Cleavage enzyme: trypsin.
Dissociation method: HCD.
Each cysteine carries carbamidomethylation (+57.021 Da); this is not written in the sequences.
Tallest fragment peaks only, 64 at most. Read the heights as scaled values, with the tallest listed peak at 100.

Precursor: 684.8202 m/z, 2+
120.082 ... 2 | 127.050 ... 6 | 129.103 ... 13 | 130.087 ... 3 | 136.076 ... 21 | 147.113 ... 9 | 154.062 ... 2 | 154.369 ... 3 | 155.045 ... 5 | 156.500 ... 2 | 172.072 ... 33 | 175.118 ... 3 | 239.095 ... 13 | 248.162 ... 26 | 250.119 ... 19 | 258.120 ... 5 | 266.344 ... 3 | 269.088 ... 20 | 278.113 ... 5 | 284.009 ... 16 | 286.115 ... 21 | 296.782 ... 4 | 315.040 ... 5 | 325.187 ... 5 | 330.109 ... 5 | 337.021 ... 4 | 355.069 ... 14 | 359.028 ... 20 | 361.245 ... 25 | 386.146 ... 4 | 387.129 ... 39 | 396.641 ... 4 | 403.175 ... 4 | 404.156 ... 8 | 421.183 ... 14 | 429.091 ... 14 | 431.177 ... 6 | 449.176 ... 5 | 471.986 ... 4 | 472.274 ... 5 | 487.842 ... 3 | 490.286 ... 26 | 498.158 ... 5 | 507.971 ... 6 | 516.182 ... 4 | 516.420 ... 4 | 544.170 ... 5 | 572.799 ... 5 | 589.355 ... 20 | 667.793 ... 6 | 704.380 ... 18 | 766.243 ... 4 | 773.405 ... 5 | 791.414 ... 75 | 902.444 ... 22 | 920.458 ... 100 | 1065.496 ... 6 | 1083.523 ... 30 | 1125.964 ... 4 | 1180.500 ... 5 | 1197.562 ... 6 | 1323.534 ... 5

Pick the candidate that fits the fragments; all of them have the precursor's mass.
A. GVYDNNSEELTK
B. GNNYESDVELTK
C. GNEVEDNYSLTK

B, namely GNNYESDVELTK. Looking at matched b and y ions, we get 4 for A, 13 for B and 5 for C.

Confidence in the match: confident, 99%
Annotated peaks: 147.113 y1, 248.162 y2, 361.245 y3, 490.286 y4, 589.355 y5, 704.380 y6, 791.414 y7, 920.458 y8, 1083.523 y9, 1197.562 y10, 172.072 b2, 286.115 b3, 449.176 b4, 129.103 y1-18, 130.087 y1-17, 472.274 y4-18, 773.405 y7-18, 902.444 y8-18, 154.062 b2-18, 155.045 b2-17, 269.088 b3-17, 258.120 a3, 421.183 a4, 250.119 int(NY-28), 278.113 int(NY), 431.177 int(ESDV), 136.076 Imm-Y